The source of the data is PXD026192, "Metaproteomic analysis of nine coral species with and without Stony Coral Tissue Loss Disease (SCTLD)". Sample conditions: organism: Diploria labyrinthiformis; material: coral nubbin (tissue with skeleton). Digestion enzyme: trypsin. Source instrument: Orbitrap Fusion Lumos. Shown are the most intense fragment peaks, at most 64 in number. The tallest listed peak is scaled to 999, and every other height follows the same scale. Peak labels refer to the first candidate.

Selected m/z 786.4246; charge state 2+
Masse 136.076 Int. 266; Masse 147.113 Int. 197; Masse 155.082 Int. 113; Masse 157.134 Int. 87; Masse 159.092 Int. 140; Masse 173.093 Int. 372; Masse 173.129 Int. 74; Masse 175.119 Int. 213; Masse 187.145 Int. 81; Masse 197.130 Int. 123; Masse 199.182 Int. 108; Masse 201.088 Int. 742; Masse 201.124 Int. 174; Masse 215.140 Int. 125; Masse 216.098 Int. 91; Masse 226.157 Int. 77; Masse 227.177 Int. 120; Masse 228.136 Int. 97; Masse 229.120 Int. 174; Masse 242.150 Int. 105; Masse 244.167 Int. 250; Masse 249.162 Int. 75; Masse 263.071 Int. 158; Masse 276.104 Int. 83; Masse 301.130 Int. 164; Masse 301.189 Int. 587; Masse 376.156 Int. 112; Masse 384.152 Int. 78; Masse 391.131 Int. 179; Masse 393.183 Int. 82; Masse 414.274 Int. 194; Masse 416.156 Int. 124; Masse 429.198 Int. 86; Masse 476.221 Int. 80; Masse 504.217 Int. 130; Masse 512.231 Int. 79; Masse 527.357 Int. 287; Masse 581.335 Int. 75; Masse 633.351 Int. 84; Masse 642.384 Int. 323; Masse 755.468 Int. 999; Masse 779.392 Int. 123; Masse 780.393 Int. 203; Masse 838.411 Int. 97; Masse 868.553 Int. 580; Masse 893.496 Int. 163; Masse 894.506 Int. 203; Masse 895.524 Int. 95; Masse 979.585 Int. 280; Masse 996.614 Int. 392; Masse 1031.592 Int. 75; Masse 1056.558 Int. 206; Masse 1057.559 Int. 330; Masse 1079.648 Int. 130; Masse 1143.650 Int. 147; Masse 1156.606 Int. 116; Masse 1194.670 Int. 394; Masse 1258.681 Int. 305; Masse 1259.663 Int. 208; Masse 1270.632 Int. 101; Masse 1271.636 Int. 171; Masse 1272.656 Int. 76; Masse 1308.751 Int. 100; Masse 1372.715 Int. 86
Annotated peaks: 147.113 y(1) +K, 244.167 y(2) +P, 301.189 y(3) +G, 414.274 y(4) +L, 527.357 y(5) +L, 642.384 y(6) +D, 755.468 y(7) +L, 868.553 y(8) +I, 996.614 y(9) +Q, 226.157 y(2)-H2O, 979.585 y(9)-NH3
Sequences that fit:
- SEIDMQILDLLGPK, probability 0.98
Modified residues: none | Molecular formula: C69H118N16O23S | Calculated mass: 1570.8276 Da | Precursor mass error: +4.5 ppm | Explained intensity: 34% | Backbone bonds with an ion: 9 of 13 | Stretches of unproven order: S1-M5